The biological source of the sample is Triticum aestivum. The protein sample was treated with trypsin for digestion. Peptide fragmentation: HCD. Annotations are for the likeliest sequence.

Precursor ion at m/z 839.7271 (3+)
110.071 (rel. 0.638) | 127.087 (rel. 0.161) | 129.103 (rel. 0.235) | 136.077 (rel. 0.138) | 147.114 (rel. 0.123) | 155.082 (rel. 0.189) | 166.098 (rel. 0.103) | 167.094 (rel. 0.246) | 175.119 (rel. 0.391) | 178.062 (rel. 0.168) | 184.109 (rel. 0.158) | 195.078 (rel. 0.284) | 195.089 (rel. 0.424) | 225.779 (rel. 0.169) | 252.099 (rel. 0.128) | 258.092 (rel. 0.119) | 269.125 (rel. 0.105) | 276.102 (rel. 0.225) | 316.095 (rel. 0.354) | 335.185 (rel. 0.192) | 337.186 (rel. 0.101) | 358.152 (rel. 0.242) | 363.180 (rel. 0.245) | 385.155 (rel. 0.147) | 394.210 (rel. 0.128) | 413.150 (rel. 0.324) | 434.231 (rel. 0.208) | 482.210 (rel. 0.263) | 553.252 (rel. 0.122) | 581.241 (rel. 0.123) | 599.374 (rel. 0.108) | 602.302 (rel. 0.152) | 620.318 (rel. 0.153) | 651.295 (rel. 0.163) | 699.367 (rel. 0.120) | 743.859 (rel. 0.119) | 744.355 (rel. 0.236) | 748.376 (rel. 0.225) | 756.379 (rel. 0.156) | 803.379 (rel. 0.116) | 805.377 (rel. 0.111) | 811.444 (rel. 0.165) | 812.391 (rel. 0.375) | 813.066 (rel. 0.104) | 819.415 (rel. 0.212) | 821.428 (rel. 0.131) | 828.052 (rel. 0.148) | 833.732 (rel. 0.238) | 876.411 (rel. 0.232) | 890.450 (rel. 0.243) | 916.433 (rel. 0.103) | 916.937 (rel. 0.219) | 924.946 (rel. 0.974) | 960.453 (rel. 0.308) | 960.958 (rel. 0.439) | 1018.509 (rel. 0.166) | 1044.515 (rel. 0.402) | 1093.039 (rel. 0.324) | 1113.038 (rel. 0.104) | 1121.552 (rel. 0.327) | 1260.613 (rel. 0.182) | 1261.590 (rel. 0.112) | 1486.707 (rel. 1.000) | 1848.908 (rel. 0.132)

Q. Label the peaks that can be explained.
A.
Imm-H: 110.071
internal GP-CO: 127.087
internal GP: 155.082
y1: 175.119
b2-H2O: 258.092
b3-CH4SO: 269.125
b2: 276.102
b3-NH3: 316.095
internal PPAA: 337.186
internal PGAH: 363.180
internal PAAPG: 394.210
b4-NH3: 413.150
y4: 434.231
b6-NH3: 581.241
y5-H2O: 602.302
y5: 620.318
b7-H2O: 651.295
y13++: 743.859
y6: 748.376
y14-H2O++: 803.379
b9-H2O: 805.377
y14++: 812.391
y7: 819.415
parent-H2O+++: 833.732
y16++: 876.411
y8: 890.450
y17-NH3++: 916.433
y17-NH3++ isotope: 916.937
y17++: 924.946
y18++: 960.453
y18++ isotope: 960.958
y9: 1018.509
y20++: 1044.515
y21++: 1093.039
y22-NH3++: 1113.038
y22++: 1121.552
y11: 1260.613
y13: 1486.707
y17: 1848.908

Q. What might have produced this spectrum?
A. QM[Oxidation]GPPAAPGAHPENQQAAQWTASR
Conf.: near certain

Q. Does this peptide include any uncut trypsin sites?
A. None were missed.

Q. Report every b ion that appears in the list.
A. b2.

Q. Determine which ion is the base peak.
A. The identity of the m/z 1486.707 peak is y13: the last 13 residues (PENQQAAQWTASR), charge 1+.